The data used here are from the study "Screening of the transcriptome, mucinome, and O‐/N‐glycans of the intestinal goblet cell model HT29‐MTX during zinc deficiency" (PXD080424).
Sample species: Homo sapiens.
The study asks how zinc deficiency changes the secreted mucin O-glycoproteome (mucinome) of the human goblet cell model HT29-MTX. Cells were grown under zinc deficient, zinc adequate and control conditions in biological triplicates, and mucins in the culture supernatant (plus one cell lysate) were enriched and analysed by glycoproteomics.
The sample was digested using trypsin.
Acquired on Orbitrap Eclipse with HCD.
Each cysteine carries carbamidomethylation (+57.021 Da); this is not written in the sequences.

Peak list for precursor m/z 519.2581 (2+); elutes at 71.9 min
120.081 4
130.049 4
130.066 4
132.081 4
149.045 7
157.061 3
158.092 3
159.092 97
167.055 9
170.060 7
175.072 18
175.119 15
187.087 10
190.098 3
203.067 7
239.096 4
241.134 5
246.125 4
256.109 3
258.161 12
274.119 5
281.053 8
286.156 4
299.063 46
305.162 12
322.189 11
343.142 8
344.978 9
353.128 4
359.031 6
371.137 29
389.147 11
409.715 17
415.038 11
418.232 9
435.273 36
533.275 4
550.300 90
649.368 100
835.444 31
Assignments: 120.08 is immonium F | 158.09 is y1-NH3 | 175.12 is y1 | 305.16 is y2-NH3 | 322.19 is y2 | 435.27 is y3 | 533.28 is y4-NH3 | 550.30 is y4
Leading candidate: ELNMDLFR, 98%
PTMs: none | Monoisotopic mass: 1036.5012 Da | Error: +0.5 ppm | Bonds covered: 4 of 7 | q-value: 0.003 | Protein match: Endoplasmic reticulum chaperone BiP (HSPA5, P11021) | Protein's organism: Homo sapiens | Specificity: one end was not made by the enzyme | Residues whose order the peaks leave open: E1-M4